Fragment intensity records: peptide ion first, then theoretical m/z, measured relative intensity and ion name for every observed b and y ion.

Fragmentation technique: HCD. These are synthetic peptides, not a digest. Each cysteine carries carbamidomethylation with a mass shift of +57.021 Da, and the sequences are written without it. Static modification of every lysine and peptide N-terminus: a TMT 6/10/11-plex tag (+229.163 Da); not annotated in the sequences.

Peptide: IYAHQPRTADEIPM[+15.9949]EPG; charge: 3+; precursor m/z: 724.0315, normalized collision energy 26
173.092	33	y2
302.135	2	y3
421.740	2	b5^2+
546.223	23	y5
691.873	5	b10^2+
756.394	22	b11^2+
812.936	100	b12^2+
861.462	1	b13^2+
934.980	8	b14^2+
999.501	35	b15^2+

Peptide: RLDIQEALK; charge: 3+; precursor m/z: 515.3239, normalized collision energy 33
193.639	1	b1^2+
245.184	2	y2^2+
307.695	100	b3^2+
364.237	9	b4^2+
376.276	31	y1
386.271	2	b1
428.266	21	b5^2+
489.360	36	y2
492.787	39	b6^2+
528.306	25	b7^2+
560.397	32	y3
584.848	9	b8^2+
614.382	8	b3
689.440	23	y4
727.466	2	b4
817.498	6	y5
855.525	4	b5
930.582	22	y6
984.568	5	b6
1055.605	4	b7
1168.689	2	b8

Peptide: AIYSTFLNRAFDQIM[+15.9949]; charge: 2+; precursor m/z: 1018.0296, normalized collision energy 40
166.053	7	y1
279.137	3	y2
301.207	100	b1
414.291	47	b2
577.355	17	b3
648.369	6	b9^2+
664.387	11	b4
683.888	1	b10^2+
757.422	2	b11^2+
765.434	15	b5
814.935	24	b12^2+
878.965	3	b13^2+
912.503	14	b6
1025.587	6	b7
1139.630	2	b8

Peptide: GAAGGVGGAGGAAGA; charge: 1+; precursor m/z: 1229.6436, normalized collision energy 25
358.229	10	b2
429.266	26	b3
486.287	17	b4
543.309	22	b5
642.377	60	b6
699.399	54	b7
756.420	33	b8
801.385	11	y12
827.457	57	b9
884.479	40	b10
941.500	33	b11
1012.537	81	b12
1083.574	100	b13
1140.596	39	b14

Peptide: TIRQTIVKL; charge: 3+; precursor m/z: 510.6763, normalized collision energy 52
132.102	2	y1
300.705	25	b3^2+
331.218	100	b1
364.734	8	b4^2+
415.258	15	b5^2+
444.302	53	b2
471.800	6	b6^2+
489.360	43	y2
521.335	4	b7^2+
588.428	27	y3
600.403	23	b3
701.512	5	y4
728.462	1	b4
829.509	4	b5
930.619	2	y6
942.593	4	b6
1041.662	3	b7

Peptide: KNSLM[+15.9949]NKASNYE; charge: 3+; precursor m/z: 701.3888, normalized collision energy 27
148.060	14	y1
294.218	11	b1^2+
311.124	36	y2
351.239	18	b2^2+
394.755	39	b3^2+
425.167	14	y3
451.297	100	b4^2+
524.815	36	b5^2+
581.836	25	b6^2+
587.428	11	b1
760.465	32	b7^2+
795.984	39	b8^2+
839.500	21	b9^2+
896.521	32	b10^2+
940.494	39	y6
1054.537	14	y7
1201.572	14	y8